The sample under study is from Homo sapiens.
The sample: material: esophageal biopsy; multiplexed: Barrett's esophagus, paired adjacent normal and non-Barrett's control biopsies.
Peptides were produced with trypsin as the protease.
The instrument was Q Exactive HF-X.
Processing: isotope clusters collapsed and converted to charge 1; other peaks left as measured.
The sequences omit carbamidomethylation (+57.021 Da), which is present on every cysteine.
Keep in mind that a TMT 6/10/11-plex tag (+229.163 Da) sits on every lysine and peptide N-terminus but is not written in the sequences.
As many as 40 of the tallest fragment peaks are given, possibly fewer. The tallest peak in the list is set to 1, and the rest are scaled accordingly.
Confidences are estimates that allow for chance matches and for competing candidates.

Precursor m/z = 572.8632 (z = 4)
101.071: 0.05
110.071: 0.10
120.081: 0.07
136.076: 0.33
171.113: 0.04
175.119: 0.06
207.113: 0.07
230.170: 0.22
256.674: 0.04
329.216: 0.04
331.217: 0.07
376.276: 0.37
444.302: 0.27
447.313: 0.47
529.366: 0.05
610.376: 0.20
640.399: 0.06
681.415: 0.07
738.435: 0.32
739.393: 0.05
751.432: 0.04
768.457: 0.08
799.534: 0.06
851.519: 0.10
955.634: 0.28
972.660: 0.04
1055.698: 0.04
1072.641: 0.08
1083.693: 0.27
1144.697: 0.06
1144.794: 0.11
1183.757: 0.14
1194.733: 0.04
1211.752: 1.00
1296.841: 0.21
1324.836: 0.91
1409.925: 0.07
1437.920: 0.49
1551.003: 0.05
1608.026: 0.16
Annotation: 376.276 is y1 +K | 447.313 is y2 +A | 610.376 is y3 +Y | 681.415 is y4 +A | 738.435 is y5 +G | 851.519 is y6 +I | 331.217 is b1 +T | 444.302 is b2 +I | 955.634 is b5 +PGK | 1083.693 is b6 +Q | 1211.752 is b7 +Q | 1324.836 is b8 +L | 1437.920 is b9 +L | 1551.003 is b10 +I | 1608.026 is b11 +G | 1194.733 is b7-NH3 | 1055.698 is a6 | 1183.757 is a7 | 1296.841 is a8 | 1409.925 is a9 | 171.113 is IG internal | 640.399 is PGKQ internal | 768.457 is PGKQQ internal | 101.071 is Imm-Q | 136.076 is Imm-Y | 230.170 is whole tag
First choice: TIPGKQQLLIGAYAK (prob. 0.99)
PTMs: only the fixed ones
Calculated mass: 2287.4236 Da
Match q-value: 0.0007
Protein match: T-complex protein 1 subunit eta (CCT7, Q99832)
Taxon: Homo sapiens
Measured neutral mass: 2287.424 Da
Residues whose order the peaks leave open: P3-K5